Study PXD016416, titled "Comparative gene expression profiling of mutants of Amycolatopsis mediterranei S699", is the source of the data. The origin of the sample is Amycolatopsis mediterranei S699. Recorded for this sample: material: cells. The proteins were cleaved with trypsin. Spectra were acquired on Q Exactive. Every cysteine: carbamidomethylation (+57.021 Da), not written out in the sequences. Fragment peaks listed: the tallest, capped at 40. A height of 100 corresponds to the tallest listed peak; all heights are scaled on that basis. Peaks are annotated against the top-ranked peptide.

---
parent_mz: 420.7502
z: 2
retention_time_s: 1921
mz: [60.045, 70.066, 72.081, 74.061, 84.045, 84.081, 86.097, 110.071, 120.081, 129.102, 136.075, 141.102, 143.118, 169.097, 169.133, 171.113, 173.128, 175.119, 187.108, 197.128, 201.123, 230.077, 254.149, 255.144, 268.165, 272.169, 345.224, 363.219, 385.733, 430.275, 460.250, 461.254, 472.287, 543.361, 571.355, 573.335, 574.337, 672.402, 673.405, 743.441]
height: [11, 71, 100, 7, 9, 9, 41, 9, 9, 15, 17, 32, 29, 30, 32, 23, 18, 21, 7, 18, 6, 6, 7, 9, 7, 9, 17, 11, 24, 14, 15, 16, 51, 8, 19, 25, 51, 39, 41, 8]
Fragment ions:
70.066 → imm(P)
72.081 → imm(V)
86.097 → imm(L/I)
141.102 → a2
143.118 → internal AV-CO
169.097 → b2
169.133 → internal PV-CO
171.113 → internal AV
175.119 → y1
197.128 → internal PV
268.165 → b3
345.224 → y3
460.250 → y4
573.335 → y5
672.402 → y6
Top candidate: APVLDAVR 0.45 or APVLDVAR 0.40 or other 0.15
Different peptides fit this precursor.